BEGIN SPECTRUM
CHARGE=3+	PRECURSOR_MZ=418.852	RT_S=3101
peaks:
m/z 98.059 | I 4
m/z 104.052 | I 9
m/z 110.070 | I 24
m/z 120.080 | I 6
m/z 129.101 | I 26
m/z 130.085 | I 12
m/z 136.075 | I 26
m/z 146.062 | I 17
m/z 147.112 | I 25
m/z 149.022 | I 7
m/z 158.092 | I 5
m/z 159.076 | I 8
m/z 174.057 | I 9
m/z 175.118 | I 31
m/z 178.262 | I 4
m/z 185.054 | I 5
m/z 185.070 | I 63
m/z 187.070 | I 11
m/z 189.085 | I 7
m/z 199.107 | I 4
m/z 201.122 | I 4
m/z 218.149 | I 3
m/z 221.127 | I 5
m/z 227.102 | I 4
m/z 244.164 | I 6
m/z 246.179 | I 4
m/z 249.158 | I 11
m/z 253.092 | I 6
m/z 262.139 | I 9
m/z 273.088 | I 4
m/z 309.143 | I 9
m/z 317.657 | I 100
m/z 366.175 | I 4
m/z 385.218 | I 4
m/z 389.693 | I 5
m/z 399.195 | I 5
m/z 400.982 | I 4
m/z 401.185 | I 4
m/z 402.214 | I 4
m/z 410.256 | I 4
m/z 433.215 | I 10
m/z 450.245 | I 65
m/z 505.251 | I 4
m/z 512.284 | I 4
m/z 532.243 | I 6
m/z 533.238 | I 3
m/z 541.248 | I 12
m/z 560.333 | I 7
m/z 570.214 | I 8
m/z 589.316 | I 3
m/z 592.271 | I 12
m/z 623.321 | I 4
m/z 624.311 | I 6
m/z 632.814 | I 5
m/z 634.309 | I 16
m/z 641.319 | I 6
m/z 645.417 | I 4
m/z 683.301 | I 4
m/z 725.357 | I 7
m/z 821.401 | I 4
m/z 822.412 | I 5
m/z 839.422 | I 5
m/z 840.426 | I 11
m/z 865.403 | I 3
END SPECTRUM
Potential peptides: {"(+42.01)-MDTSHEIHDK": "99%"}
Modifications: acetylation on the N-terminus
Elemental formula: C51H79N15O20S
Theoretical neutral mass: 1253.5347 Da
Cleavages seen: 8 of 9
Observed mass: 1253.534 Da
Fragment assignments:
  147.112 y1
  262.139 y2
  399.195 y3
  512.284 y4
  641.319 y5
  389.693 y6 2+
  865.403 y7
  433.215 y7 2+
  541.248 y9 2+
  174.057 b1
  129.101 y1-H2O
  130.085 y1-NH3
  623.321 y5-H2O
  532.243 y9-H2O 2+
  146.062 a1
  366.175 IHD internal
  104.052 Imm-M
  110.070 Imm-H

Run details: Recorded for this sample: organism: Saccharomyces cerevisiae. Digestion of the proteins employed trypsin. Ion dissociation was performed by HCD.